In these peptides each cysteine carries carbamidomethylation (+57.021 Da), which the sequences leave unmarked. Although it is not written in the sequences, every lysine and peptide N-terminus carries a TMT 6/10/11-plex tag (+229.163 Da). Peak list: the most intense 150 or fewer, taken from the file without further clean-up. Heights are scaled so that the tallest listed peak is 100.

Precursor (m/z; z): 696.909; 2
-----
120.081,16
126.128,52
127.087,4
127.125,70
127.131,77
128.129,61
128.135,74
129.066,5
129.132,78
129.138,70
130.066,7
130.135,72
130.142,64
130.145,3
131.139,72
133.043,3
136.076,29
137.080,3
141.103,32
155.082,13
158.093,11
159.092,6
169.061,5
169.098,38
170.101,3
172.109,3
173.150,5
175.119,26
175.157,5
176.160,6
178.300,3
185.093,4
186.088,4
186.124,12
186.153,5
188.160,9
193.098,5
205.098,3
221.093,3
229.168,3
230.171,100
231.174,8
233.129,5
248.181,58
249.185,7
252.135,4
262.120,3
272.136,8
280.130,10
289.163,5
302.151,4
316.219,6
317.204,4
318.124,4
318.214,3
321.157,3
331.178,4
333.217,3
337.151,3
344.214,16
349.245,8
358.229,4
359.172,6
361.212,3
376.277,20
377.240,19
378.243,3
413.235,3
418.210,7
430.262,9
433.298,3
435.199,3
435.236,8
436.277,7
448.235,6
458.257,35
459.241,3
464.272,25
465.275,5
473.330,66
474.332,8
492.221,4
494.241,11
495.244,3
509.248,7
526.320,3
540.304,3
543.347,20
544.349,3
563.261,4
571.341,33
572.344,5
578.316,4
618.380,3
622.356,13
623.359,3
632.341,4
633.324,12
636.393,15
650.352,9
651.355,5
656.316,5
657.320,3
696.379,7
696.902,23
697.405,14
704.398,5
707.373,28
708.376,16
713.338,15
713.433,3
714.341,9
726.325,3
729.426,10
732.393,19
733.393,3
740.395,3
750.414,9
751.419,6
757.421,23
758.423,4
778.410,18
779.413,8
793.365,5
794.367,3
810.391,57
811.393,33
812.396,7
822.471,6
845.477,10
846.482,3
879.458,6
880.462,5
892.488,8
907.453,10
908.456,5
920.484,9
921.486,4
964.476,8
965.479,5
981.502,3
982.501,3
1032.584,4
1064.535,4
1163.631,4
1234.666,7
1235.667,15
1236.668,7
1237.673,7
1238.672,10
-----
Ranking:
1) NNIWYPK - 99%
Formula: C61[13C]8H103N13[15N]2O15; Calculated mass: 1391.7967 Da; Explained intensity: 56%; Bonds covered: 6 of 6; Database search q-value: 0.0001; Taxon: Mus musculus; Neutral mass: 1391.803 Da
Fragment annotation:
tag reporter	126.128
tag reporter	127.125
tag reporter	127.131
tag reporter	128.129
tag reporter	128.135
tag reporter	129.132
tag reporter	129.138
tag reporter	130.135
tag reporter	130.142
tag reporter	130.145
tag reporter	131.139
immonium Y	136.076
immonium Y isotope	137.080
immonium W	159.092
whole tag	230.171
whole tag isotope	231.174
a1	316.219
b1	344.214
y1	376.277
a2	430.262
b2	458.257
y2	473.330
y2 isotope	474.332
a3	543.347
a3 isotope	544.349
b3	571.341
b3 isotope	572.344
y3-18	618.380
y3	636.393
p^2	696.902
p^2 isotope	697.405
a4	729.426
b4-17	740.395
b4	757.421
b4 isotope	758.423
y4	822.471
a5	892.488
b5	920.484
b5 isotope	921.486

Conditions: The origin of the sample is Mus musculus. Experimental condition: material: spinal cord, Triton X-100 insoluble fraction; extract: 0.5% Triton X-100 insoluble fraction. Digestion was done with trypsin. The instrument was Orbitrap Fusion Lumos.